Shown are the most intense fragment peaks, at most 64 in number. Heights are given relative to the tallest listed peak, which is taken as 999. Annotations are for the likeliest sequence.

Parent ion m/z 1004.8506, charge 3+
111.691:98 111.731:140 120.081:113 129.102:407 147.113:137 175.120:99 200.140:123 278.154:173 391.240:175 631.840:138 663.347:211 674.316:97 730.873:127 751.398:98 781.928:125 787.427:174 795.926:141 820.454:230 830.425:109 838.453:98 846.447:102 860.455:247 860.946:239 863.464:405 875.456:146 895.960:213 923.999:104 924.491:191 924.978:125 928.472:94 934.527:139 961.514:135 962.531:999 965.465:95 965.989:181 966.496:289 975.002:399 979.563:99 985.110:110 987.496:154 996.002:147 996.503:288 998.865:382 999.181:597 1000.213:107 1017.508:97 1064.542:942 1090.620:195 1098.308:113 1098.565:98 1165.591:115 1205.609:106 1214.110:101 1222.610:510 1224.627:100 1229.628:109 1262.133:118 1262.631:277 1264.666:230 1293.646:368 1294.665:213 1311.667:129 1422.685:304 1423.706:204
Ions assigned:
147.113,y1+
278.154,y2+
391.240,y3+
838.453,y7+
1064.542,y9+
1165.591,y10+
1222.610,y11+
1293.646,y12+
1422.685,y13+
663.347,b5+
863.464,b7+
962.531,b8+
1090.620,b9+
631.840,b11++
795.926,b14++
860.455,b15++
895.960,b16++
924.491,b17++
975.002,b18++
1262.133,b23++
1311.667,b24++
129.102,y1-H2O+
820.454,y7-H2O+
1205.609,y11-NH3+
1017.508,y19-NH3++
846.447,b7-NH3+
730.873,b13-NH3++
787.427,b14-NH3++
965.989,b18-H2O++
966.496,b18-NH3++
998.865,p-H2O+++
999.181,p-NH3+++
674.316,internal PESFNV
120.081,imm F
1262.631,b23++ isotope
Assignment: TRIYESIVKGDNTLEAGTPESFNVLMK
Reliability: 99%
Elemental formula: C132H214N34O44S; Bond coverage: 15 of 26; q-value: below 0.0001; Protein match: DNA-directed RNA polymerase subunit beta (rpoB, B2UQY2); Measured neutral mass: 3011.530 Da

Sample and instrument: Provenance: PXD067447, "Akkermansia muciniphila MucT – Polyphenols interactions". Organism(s): Akkermansia muciniphila ATCC BAA-835. Experimental condition: strain: MucT (ATCC BAA-835); material: cells; medium: basal medium; treatment: vehicle control; time: 21 h. The proteins underwent trypsin digestion. How were the spectra acquired? On Orbitrap Exploris 480, using HCD.